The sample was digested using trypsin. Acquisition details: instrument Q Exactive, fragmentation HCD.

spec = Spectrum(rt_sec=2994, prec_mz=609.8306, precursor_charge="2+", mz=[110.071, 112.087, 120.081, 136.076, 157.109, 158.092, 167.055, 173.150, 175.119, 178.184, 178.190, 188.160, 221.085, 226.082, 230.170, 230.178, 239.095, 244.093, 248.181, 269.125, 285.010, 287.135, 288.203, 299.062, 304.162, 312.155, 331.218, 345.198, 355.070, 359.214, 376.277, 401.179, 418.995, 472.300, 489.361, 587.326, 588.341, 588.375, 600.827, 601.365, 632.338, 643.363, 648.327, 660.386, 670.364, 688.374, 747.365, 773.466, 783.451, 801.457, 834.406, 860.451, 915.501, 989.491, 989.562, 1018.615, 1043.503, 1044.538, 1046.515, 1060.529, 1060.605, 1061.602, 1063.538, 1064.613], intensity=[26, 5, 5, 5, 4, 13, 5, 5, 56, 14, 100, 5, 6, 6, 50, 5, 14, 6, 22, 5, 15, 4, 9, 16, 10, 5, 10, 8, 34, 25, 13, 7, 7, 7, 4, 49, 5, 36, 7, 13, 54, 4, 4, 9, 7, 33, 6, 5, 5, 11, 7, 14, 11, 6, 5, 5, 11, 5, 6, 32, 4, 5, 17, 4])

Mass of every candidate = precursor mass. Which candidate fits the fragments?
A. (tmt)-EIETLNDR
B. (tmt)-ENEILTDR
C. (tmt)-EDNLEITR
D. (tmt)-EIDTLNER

Choose D, (tmt)-EIDTLNER.

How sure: firm
Identified fragments:
y1: 175.12
y2: 304.16
y5: 632.34
y6: 747.37
y7: 860.45
b1: 359.21
b2: 472.30
b3: 587.33
b4: 688.37
b5: 801.46
b6: 915.50
b7: 1044.54
y1-H2O: 157.11
y1-NH3: 158.09
y2-NH3: 287.14
y3-NH3: 401.18
b4-H2O: 670.36
b5-H2O: 783.45
a1: 331.22
a5: 773.47
precursor-H2O(2+): 600.83
R-NH3 immonium: 112.09
whole tag: 230.17